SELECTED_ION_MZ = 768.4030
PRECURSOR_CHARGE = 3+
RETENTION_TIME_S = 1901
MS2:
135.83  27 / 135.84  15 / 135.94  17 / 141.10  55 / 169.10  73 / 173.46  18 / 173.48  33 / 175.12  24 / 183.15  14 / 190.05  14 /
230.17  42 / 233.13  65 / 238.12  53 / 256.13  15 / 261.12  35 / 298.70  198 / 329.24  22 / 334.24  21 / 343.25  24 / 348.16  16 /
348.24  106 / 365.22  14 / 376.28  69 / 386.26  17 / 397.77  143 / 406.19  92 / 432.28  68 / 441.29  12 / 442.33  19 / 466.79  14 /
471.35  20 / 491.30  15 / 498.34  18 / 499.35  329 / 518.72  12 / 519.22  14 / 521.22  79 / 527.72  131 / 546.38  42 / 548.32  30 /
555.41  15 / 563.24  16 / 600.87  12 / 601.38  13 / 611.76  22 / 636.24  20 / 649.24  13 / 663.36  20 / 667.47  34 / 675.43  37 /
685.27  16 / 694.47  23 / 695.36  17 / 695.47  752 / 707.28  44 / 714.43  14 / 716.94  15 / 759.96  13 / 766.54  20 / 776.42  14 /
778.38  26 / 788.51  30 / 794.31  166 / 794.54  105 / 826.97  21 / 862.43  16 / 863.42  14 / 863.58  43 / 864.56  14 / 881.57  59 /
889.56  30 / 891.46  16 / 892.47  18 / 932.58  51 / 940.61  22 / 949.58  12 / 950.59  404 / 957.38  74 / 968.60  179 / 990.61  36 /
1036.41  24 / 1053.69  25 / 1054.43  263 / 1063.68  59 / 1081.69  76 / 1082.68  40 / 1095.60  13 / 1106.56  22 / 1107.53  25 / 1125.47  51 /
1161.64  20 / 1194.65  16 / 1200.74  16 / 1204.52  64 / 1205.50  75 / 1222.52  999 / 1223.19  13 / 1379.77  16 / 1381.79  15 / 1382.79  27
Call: [TMT6plex]-VGLPVVSSIPAPYSADDC[Carbamidomethyl]AR
Conf.: 99%
PTMs: a TMT 6/10/11-plex tag on the N-terminus and carbamidomethylation on C18
Elemental formula: C98[13C]4H164N25[15N]O32S
Bonds covered: 17 of 19
Residues whose order the peaks leave open: P4-V5, C18-A19
Peak identities: 175.12 [y1], 406.19 [y3], 521.22 [y4], 636.24 [y5], 707.28 [y6], 794.31 [y7], 957.38 [y8], 1054.43 [y9], 527.72 [y9^2], 1125.47 [y10], 563.24 [y10^2], 1222.52 [y11], 611.76 [y11^2], 329.24 [b1], 386.26 [b2], 499.35 [b3], 695.47 [b5], 794.54 [b6], 881.57 [b7], 968.60 [b8], 1081.69 [b9], 1036.41 [y9-H2O], 518.72 [y9-H2O^2], 1204.52 [y11-H2O], 1205.50 [y11-NH3], 950.59 [b8-H2O], 1063.68 [b9-H2O], 471.35 [a3], 667.47 [a5], 766.54 [a6], 940.61 [a8], 1053.69 [a9], 141.10 [internal PA-CO], 169.10 [internal PA], 233.13 [internal PY-CO], 261.12 [internal PY], 348.16 [internal PYS], 230.17 [cleaved tag], 519.22 [y9-H2O^2+i]

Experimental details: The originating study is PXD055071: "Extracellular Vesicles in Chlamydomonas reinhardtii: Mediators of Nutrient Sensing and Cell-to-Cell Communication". The sample material stems from Chlamydomonas reinhardtii. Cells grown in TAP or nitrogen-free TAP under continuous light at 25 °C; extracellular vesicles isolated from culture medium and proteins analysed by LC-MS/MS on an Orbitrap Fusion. Sample conditions: material: extracellular vesicles from culture medium. Protease: trypsin. Instrument: Orbitrap Fusion, HCD.